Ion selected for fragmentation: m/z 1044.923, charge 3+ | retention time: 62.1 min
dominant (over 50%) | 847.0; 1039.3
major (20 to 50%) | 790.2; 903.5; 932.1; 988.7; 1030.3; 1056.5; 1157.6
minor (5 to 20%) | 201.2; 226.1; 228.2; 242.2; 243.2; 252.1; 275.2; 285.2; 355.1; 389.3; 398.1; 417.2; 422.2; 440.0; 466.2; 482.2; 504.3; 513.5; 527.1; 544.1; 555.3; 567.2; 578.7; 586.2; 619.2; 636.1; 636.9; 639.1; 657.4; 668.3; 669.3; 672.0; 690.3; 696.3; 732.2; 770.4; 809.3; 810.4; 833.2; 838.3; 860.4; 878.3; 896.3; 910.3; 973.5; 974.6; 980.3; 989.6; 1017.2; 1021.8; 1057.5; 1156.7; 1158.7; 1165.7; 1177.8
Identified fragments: 228.2 = a2, 275.2 = y2, 355.1 = b3, 389.3 = y3, 504.3 = y4, 567.2 = b5, 619.2 = y5, 636.1 = y12²⁺ or b11²⁺, 672.0 = b12²⁺, 690.3 = y6, 696.3 = b6, 790.2 = b14²⁺, 860.4 = y8, 896.3 = y17²⁺ or b8, 903.5 = b16²⁺, 988.7 = b18²⁺, 1030.3 = b19-H2O²⁺, 1056.5 = y10, 1057.5 = y10 13C, 1156.7 = b10, 1157.6 = y11, 1158.7 = y11 13C, 1165.7 = b22²⁺
First choice: RVVVLELSFLDAVHNLGITPVGIADDNKK
Confidence: very strong, 99%
Bonds covered: 16 of 28 | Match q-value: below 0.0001 | Species: Bacillus subtilis

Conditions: The sample derives from Bacillus subtilis subsp. subtilis NCIB 3610 = ATCC 6051 = DSM 10. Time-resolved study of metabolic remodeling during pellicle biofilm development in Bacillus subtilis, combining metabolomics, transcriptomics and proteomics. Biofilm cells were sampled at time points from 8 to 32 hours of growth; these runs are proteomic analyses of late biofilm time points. Recorded for this sample: strain: NCIB 3610; material: pellicle biofilm cells; time: 28 h. Digestion enzyme: trypsin. How were the ions fragmented? By HCD. Fragments were measured at unit resolution, so match them within 0.5 m/z.